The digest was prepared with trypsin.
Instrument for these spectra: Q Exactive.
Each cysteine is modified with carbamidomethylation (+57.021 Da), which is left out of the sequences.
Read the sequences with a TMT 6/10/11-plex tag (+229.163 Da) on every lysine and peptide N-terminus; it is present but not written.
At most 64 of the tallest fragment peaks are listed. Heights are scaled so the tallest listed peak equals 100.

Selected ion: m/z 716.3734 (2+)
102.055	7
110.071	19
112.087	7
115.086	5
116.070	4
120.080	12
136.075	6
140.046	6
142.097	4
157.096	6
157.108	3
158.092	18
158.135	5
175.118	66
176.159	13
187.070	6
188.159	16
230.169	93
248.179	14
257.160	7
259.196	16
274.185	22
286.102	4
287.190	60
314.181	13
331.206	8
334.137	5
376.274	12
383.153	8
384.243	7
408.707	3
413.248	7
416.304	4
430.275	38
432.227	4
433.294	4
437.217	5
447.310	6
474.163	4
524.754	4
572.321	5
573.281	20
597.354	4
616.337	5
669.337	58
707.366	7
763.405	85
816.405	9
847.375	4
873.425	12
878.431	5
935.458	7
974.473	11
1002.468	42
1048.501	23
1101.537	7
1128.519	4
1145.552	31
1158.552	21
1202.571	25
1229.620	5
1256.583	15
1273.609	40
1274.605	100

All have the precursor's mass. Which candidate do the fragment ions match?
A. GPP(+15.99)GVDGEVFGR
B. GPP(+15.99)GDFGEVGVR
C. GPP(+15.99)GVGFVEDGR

Candidate B, GPP(+15.99)GDFGEVGVR.

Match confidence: 0.90
Peak assignments:
175.118 y1
274.185 y2
331.206 y3
430.275 y4
616.337 y6
763.405 y7
878.431 y8
935.458 y9
1048.501 y10
524.754 y10^2
1145.552 y11
573.281 y11^2
287.190 b1
384.243 b2
669.337 b5
816.405 b6
873.425 b7
1002.468 b8
1101.537 b9
1158.552 b10
157.108 y1-H2O
158.092 y1-NH3
257.160 y2-NH3
314.181 y3-NH3
413.248 y4-NH3
1128.519 y11-NH3
259.196 a1
974.473 a8
707.366 p-H2O^2
157.096 int. VG
187.070 int. GE
286.102 int. P(+15.99)GD
334.137 int. FGE
383.153 int. PP(+15.99)GD
102.055 immonium E
112.087 immonium R-NH3
120.080 immonium F
230.169 cleaved tag